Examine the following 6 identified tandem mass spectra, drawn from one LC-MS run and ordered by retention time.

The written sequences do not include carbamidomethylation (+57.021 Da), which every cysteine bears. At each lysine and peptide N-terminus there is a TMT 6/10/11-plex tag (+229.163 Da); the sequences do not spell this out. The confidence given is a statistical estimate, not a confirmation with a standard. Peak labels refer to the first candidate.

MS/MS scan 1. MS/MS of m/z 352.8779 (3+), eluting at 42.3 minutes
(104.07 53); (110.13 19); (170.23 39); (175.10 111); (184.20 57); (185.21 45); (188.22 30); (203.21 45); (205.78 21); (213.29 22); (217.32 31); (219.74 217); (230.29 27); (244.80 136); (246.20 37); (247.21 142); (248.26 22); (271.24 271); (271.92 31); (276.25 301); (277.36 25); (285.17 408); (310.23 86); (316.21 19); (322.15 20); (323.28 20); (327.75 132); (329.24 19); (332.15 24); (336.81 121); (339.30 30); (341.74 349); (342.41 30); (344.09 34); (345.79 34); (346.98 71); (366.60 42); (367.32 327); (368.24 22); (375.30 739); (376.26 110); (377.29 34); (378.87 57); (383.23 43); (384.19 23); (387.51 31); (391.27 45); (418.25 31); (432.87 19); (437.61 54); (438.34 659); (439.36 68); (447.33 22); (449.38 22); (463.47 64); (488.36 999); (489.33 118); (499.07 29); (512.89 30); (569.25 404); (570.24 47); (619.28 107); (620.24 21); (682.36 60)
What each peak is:
m/z 175.10: y1 +R
m/z 276.25: y2 +T
m/z 375.30: y3 +V
m/z 488.36: y4 +L
m/z 244.80: y4(2+)
m/z 619.28: y5 +M
m/z 310.23: y5(2+)
m/z 345.79: y6(2+) +A
m/z 367.32: b1 +H
m/z 438.34: b2 +A
m/z 219.74: b2(2+)
m/z 569.25: b3 +M
m/z 285.17: b3(2+)
m/z 682.36: b4 +L
m/z 341.74: b4(2+)
m/z 336.81: y6-H2O(2+)
m/z 339.30: a1
m/z 104.07: immonium M
m/z 110.13: immonium H
m/z 368.24: b1 13C
m/z 376.26: y3 13C
m/z 439.36: b2 13C
m/z 489.33: y4 13C
m/z 570.24: b3 13C
m/z 620.24: y5 13C
Proposed peptide: HAMLVTR
Conf.: near certain, 99%
Mods: only the fixed ones | Molecular formula: C43[13C]4H82N13[15N]O11S | Precursor mass error: +0.6 ppm | Explained intensity: 76%

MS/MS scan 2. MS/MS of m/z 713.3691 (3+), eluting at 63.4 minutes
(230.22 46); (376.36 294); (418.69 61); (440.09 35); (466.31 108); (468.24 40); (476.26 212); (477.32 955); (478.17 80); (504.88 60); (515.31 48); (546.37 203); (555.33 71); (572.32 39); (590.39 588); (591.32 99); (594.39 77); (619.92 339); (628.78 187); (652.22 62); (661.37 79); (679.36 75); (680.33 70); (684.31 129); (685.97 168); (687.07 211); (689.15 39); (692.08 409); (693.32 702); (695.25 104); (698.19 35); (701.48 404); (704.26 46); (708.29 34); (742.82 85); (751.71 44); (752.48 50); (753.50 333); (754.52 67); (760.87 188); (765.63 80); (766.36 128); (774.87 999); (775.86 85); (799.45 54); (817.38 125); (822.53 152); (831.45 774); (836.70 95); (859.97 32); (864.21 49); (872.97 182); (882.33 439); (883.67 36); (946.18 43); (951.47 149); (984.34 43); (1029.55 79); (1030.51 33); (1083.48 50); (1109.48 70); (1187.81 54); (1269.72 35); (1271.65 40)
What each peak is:
m/z 376.36: y1 +K
m/z 477.32: y2 +T
m/z 590.39: y3 +L
m/z 753.50: y4 +Y
m/z 1029.55: y6 +M(ox)E
m/z 515.31: y6(2+)
m/z 466.31: b2 +VH
m/z 708.29: b4 +QN
m/z 418.69: b5(2+) +Q
m/z 951.47: b6 +D
m/z 476.26: b6(2+)
m/z 504.88: b7(2+) +G
m/z 1109.48: b8 +T
m/z 555.33: b8(2+)
m/z 628.78: b9(2+) +M(ox)
m/z 693.32: b10(2+) +E
m/z 774.87: b11(2+) +Y
m/z 831.45: b12(2+) +L
m/z 572.32: y3-H2O
m/z 546.37: b8-H2O(2+)
m/z 619.92: b9-H2O(2+)
m/z 684.31: b10-H2O(2+)
m/z 822.53: b12-H2O(2+)
m/z 872.97: b13-H2O(2+)
m/z 882.33: b13(2+) or y5
m/z 478.17: y2 13C
m/z 591.32: y3 13C
m/z 754.52: y4 13C
m/z 1030.51: y6 13C
Proposed peptide: VHQNQDGTM(ox)EYLTK
Conf.: near certain, 99%
Mods: oxidation on M9 | Molecular formula: C86[13C]8H150N22[15N]2O30S | Precursor mass error: -1.2 ppm | Explained intensity: 70%

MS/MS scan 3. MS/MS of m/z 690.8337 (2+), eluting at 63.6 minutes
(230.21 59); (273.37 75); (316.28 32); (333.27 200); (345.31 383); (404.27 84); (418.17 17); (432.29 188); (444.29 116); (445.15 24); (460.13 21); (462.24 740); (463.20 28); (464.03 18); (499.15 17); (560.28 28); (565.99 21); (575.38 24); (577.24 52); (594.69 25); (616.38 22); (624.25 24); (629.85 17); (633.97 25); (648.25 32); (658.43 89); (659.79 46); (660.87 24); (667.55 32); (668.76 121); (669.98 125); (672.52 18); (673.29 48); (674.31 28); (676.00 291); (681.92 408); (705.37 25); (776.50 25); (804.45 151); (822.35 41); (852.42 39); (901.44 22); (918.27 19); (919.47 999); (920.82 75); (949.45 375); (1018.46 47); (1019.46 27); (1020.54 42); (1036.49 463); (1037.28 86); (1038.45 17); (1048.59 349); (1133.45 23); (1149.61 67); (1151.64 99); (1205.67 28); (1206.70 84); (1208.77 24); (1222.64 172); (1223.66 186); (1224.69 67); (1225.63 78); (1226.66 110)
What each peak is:
m/z 333.27: y3 +TGR
m/z 462.24: y4 +E
m/z 577.24: y5 +D
m/z 705.37: y6 +Q
m/z 852.42: y7 +F
m/z 949.45: y8 +P
m/z 1036.49: y9 +S
m/z 345.31: b1 +D
m/z 432.29: b2 +S
m/z 804.45: b5 +PFQ
m/z 919.47: b6 +D
m/z 1048.59: b7 +E
m/z 1149.61: b8 +T
m/z 1206.70: b9 +G
m/z 316.28: y3-NH3
m/z 444.29: y4-H2O
m/z 560.28: y5-NH3
m/z 1018.46: y9-H2O
m/z 658.43: b4-H2O
m/z 901.44: b6-H2O
m/z 404.27: a2
m/z 776.50: a5
m/z 1020.54: a7
m/z 681.92: prec-H2O(2+)
m/z 463.20: y4 13C
Proposed peptide: DSPFQDETGR
Conf.: near certain, 99%
Mods: only the fixed ones | Molecular formula: C55[13C]4H90N15[15N]O22 | Precursor mass error: +0.6 ppm | Explained intensity: 70%

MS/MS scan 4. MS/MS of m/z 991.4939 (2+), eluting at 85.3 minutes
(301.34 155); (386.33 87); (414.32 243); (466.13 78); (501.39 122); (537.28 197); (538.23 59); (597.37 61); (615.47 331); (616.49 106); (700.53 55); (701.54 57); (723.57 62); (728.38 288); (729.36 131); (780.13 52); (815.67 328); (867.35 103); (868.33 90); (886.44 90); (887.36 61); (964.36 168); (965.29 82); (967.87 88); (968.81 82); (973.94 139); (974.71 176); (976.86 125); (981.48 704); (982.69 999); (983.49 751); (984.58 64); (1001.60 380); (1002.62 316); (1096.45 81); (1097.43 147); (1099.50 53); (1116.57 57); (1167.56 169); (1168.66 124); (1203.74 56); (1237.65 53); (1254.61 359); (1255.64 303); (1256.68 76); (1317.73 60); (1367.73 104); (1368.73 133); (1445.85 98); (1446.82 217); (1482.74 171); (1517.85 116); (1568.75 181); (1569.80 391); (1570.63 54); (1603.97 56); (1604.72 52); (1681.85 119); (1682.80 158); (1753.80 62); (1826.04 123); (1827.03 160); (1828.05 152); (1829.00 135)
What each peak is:
m/z 466.13: y4
m/z 537.28: y5 +A
m/z 867.35: y8 +SNE
m/z 981.48: y9 +N
m/z 1096.45: y10 +D
m/z 1167.56: y11 +A
m/z 1254.61: y12 +S
m/z 1367.73: y13 +L
m/z 1568.75: y15 +SN
m/z 1681.85: y16 +I
m/z 301.34: b1 +A
m/z 414.32: b2 +I
m/z 501.39: b3 +S
m/z 615.47: b4 +N
m/z 728.38: b5 +L
m/z 815.67: b6 +S
m/z 886.44: b7 +A
m/z 1001.60: b8 +D
m/z 1445.85: b12
m/z 1603.97: b14 +AS
m/z 1237.65: y12-NH3
m/z 597.37: b4-H2O
m/z 386.33: a2
m/z 700.53: a5
m/z 982.69: prec-H2O(2+)
m/z 538.23: y5 13C
m/z 616.49: b4 13C
m/z 729.36: b5 13C
m/z 887.36: b7 13C
m/z 1168.66: y11 13C
m/z 1255.64: y12 13C
Proposed peptide: AISNLSADNSNEASFGR
Conf.: near certain, 99%
Mods: only the fixed ones | Molecular formula: C79[13C]4H133N24[15N]O31 | Precursor mass error: +1.4 ppm | Explained intensity: 57%

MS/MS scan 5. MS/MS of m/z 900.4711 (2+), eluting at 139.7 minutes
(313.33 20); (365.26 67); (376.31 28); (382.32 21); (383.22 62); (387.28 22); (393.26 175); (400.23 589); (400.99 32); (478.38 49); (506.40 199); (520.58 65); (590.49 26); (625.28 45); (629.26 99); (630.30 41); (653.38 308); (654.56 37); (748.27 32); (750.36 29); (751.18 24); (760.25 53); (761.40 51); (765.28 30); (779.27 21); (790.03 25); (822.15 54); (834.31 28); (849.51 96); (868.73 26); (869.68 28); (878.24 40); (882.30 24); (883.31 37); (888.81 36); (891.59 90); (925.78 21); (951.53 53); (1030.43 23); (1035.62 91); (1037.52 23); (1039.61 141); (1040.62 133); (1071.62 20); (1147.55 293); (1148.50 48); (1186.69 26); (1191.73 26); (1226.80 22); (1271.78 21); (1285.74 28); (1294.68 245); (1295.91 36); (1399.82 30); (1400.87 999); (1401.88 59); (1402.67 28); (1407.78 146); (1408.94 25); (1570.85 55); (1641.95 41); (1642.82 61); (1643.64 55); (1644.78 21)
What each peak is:
m/z 400.23: y3 +PQR
m/z 951.53: y7
m/z 1147.55: y9 +PV
m/z 1294.68: y10 +F
m/z 1407.78: y11 +I
m/z 393.26: b1 +Y
m/z 506.40: b2 +I
m/z 653.38: b3 +F
m/z 750.36: b4 +P
m/z 849.51: b5 +V
m/z 1035.62: b6 +W
m/z 1285.74: b8 +SY
m/z 1400.87: b9 +D
m/z 382.32: y3-H2O
m/z 748.27: y6-NH3
m/z 365.26: a1
m/z 478.38: a2
m/z 891.59: prec-H2O(2+)
m/z 654.56: b3 13C
m/z 1148.50: y9 13C
m/z 1401.88: b9 13C
m/z 1408.94: y11 13C
Proposed peptide: YIFPVWSYDPQR
Conf.: near certain, 99%
Mods: only the fixed ones | Molecular formula: C85[13C]4H123N18[15N]O21 | Precursor mass error: +1.7 ppm | Explained intensity: 68%

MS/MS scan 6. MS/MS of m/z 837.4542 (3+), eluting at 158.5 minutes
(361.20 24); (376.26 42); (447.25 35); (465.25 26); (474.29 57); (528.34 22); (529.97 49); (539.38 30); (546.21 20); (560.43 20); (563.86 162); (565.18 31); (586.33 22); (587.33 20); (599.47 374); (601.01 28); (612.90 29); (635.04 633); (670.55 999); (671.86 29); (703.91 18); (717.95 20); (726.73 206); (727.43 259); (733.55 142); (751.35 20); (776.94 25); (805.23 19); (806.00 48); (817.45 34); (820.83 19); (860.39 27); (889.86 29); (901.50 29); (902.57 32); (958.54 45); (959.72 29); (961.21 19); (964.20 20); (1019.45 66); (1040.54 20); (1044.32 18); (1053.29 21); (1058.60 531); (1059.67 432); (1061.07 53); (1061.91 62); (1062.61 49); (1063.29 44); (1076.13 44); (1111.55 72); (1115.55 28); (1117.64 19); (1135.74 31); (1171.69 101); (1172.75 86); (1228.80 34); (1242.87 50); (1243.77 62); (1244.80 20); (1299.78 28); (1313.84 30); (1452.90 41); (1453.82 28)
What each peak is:
m/z 474.29: y4
m/z 860.39: y7 +CLL
m/z 1058.60: y9 +PT
m/z 529.97: y9(2+)
m/z 1171.69: y10 +L
m/z 586.33: y10(2+)
m/z 1313.84: y12 +AA
m/z 776.94: y15(2+) +PAA
m/z 733.55: b5
m/z 901.50: b7 +PA
m/z 958.54: b8 +G
m/z 563.86: b10(2+) +PA
m/z 599.47: b11(2+) +A
m/z 635.04: b12(2+) +A
m/z 670.55: b13(2+) +A
m/z 1452.90: b14 +L
m/z 726.73: b14(2+)
m/z 612.90: y11-H2O(2+)
m/z 717.95: b14-H2O(2+)
m/z 959.72: b8 13C
m/z 1059.67: y9 13C
m/z 1172.75: y10 13C
m/z 1453.82: b14 13C
Proposed peptide: MGFPAPAGPAAAALPTCLLLADR
Conf.: near certain, 99%
Mods: only the fixed ones | Molecular formula: C110[13C]4H185N28[15N]O30S2 | Precursor mass error: +0.8 ppm | Explained intensity: 72%

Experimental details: The sample was taken from Paratrimastix pyriformis. Conditions of this sample: material: cells; tmt channels: differential centrifugation subcellular fractions (LOPIT). Peptides were produced with trypsin as the protease. Run on Orbitrap Fusion, fragmented with CID. Fragment m/z values are accurate only to about 0.5.